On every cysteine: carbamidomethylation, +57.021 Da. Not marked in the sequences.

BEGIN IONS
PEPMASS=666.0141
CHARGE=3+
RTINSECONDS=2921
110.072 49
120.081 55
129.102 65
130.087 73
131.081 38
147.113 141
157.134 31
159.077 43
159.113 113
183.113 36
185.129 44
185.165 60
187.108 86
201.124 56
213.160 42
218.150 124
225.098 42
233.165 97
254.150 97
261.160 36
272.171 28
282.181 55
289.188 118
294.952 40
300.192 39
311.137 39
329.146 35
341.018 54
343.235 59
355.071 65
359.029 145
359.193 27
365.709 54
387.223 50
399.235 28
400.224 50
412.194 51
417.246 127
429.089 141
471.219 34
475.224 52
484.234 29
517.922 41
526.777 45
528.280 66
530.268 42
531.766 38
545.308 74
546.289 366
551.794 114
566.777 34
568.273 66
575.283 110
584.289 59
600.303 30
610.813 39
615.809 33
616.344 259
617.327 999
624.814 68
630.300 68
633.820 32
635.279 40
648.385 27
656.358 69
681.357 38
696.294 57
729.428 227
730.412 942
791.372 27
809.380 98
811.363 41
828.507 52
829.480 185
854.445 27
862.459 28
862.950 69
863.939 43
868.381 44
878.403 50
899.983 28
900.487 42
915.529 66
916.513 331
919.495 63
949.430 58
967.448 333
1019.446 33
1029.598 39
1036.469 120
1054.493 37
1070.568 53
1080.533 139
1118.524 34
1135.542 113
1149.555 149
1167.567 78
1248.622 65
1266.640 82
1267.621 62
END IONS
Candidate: GTLSDEHAGVISVLAQ(+0.98)QAAK
Confidence in the match: secure
Modifications: deamidation on Q16 | Share of listed intensity explained: 65% | Protein match: Ragulator complex protein LAMTOR5 (LAMTOR5, O43504) | Observed mass: 1995.020 Da
Assigned peaks: H immonium at 110.072, y1-H2O at 129.102, y1-NH3 at 130.087, a2 at 131.081, y1 at 147.113, int. LA-CO at 157.134, b2 at 159.077, int. SV-CO at 159.113, int. LA at 185.129, int. VI-CO at 185.165, int. SV at 187.108, y2-NH3 at 201.124, int. VI at 213.160, y2 at 218.150, b3-H2O at 254.150, int. VIS-H2O at 282.181, y3 at 289.188, int. VIS at 300.192, int. AQ(+0.98)Q at 329.146, b4 at 359.193, y7²⁺ at 365.709, y4-H2O at 399.235, y4-NH3 at 400.224, y4 at 417.246, b10-H2O²⁺ at 475.224, b10²⁺ at 484.234, b11-H2O²⁺ at 531.766, y5 at 546.289, b12-H2O²⁺ at 575.283, b12²⁺ at 584.289, y6-NH3 at 600.303, y6 at 617.327, b13-H2O²⁺ at 624.814, b13²⁺ at 633.820, b14-H2O²⁺ at 681.357, y7 at 730.412, b8 at 811.363, y8 at 829.480, y17²⁺ at 862.950, b9 at 868.381, y9 at 916.513, y18²⁺ at 919.495, b10 at 967.448, y10 at 1029.598, b11 at 1080.533, b12-H2O at 1149.555, b12 at 1167.567, b13-H2O at 1248.622, b13 at 1266.640

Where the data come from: The sample was prepared from Homo sapiens. The protease here was trypsin. Method used for fragmentation: HCD.